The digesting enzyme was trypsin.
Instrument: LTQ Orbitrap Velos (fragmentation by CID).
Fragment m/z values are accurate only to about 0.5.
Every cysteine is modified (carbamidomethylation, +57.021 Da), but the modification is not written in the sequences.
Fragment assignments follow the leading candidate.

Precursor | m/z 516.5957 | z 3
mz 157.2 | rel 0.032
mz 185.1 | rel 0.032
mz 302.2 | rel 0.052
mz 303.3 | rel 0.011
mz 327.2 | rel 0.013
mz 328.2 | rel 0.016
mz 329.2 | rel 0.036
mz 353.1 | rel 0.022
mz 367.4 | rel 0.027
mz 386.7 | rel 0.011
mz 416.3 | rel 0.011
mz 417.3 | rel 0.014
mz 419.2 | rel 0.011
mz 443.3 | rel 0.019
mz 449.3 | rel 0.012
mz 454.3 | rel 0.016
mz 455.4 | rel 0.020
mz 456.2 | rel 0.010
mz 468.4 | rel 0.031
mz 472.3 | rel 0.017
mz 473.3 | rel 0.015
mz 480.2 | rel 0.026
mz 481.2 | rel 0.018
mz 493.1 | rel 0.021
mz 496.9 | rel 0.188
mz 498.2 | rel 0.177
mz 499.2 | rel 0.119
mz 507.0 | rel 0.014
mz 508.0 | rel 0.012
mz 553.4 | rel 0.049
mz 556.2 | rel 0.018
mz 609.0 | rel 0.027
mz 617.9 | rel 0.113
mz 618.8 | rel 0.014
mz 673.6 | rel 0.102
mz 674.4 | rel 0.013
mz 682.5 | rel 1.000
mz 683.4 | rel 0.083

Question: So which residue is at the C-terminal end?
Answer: Lysine, i.e. K.

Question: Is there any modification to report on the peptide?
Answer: No, none to report.

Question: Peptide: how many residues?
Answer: The peptide has 13 residues.

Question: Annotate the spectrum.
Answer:
- 468.4: y7++
- 496.9: y8++ +G
- 553.4: y9++ +L
- 617.9: y10++ +E
- 682.5: y11++ +E
- 185.1: b2 +AI
- 673.6: y11-H2O++
- 157.2: a2

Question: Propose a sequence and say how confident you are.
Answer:
1) AIEELGYYHPVEK [99%]

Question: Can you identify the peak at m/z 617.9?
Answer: What appears at m/z 617.9 is y10++, namely the last 10 residues (ELGYYHPVEK), charge 2+.

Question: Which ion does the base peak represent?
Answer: m/z 682.5 is identified as y11++, representing the last 11 residues (EELGYYHPVEK), charge 2+.

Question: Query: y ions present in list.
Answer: y7, y8, y9, y10 and y11.